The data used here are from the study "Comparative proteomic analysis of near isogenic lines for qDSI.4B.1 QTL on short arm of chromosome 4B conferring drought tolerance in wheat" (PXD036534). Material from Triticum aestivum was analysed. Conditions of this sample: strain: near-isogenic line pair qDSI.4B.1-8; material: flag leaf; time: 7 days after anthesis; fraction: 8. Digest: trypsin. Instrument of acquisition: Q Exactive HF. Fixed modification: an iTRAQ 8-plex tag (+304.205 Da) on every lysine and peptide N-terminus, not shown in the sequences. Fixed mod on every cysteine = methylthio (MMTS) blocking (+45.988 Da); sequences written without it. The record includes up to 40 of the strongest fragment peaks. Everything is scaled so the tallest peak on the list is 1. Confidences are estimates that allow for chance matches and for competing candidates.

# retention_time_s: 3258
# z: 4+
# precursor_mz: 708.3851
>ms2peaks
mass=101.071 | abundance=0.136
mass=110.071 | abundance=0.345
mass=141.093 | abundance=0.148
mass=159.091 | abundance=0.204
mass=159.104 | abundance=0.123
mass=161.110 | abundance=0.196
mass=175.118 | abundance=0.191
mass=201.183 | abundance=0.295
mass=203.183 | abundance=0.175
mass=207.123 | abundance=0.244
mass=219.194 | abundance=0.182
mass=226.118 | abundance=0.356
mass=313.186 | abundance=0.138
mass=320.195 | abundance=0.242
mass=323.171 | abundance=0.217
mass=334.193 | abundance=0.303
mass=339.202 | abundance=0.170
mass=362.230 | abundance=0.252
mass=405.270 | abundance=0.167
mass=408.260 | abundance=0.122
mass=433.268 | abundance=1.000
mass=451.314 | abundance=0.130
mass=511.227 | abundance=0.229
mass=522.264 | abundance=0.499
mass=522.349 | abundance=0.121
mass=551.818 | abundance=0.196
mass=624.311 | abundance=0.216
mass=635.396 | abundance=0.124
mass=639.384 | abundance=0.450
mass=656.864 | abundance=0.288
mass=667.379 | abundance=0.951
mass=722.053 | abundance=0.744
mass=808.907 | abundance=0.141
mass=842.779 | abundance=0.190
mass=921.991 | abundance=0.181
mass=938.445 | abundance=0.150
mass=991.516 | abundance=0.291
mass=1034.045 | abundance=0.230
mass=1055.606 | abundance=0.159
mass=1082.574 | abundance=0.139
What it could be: {"GAPHPPQLLMGDAWTKPYSR": "90%"}
Modified residues: only the fixed ones
Elemental formula: C115[13C]14H200N34[15N]2O33S
Monoisotopic mass: 2829.5210 Da
Precursor mass error: -3.4 ppm
Explained intensity: 66%
Bonds covered: 9 of 19
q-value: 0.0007
Assigned peaks: b2 433.268; b4 667.379; y16(3+) 722.053; y4 522.264; a4 639.384; int PQ 226.118; imm H 110.071; b4(2+) 334.193; y8(2+) 656.864; b1 362.230; y15(2+) 1034.045; int PPQ 323.171; imm W 159.091; b8(2+) 551.818; y1 175.118; int PQL 339.202; a2 405.270; y6 1055.606; y16(2+) 1082.574; imm Q 101.071